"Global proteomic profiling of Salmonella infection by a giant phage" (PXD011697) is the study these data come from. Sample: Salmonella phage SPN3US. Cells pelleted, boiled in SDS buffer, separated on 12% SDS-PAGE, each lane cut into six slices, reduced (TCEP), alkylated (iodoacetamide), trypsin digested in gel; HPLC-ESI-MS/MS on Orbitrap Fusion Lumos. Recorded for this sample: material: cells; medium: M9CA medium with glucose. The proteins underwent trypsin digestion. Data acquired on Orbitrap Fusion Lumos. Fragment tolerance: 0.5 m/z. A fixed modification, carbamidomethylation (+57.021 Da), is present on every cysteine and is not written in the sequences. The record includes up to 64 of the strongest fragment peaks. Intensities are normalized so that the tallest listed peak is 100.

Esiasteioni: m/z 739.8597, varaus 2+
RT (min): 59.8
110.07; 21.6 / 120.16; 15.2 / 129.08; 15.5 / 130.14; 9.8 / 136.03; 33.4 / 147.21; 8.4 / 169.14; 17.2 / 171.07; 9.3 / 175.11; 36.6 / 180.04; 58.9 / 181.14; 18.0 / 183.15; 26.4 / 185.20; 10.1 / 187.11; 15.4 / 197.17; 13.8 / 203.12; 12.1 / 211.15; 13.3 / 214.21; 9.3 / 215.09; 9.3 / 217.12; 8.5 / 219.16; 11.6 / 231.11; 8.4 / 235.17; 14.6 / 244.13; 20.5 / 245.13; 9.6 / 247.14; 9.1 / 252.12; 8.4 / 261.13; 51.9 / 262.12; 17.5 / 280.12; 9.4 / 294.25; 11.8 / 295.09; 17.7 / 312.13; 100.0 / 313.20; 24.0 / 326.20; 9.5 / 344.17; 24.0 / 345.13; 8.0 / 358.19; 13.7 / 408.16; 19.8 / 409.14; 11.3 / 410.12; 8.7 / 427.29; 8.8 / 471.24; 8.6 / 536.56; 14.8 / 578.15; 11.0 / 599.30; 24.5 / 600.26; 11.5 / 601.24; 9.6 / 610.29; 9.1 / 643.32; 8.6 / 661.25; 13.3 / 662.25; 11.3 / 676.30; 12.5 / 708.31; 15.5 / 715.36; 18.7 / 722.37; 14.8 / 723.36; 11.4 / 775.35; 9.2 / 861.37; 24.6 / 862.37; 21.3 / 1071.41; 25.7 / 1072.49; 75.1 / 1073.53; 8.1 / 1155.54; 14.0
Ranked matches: {"LM(+15.99)M(+15.99)PISLSFDHR": "high"}
Chemical formula: C64H103N17O19S2 | Precursor mass error: -0.6 ppm | Bond coverage: 7 of 11 | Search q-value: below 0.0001 | Observed mass: 1477.705 Da
Explained peaks: 110.07 immonium H | 120.16 immonium F | 175.11 y1 | 261.13 b2 | 295.09 y2-NH3 | 312.13 y2 | 408.16 b3 | 427.29 y3 | 643.32 y5-H2O | 661.25 y5 | 861.37 y7 | 1071.41 y9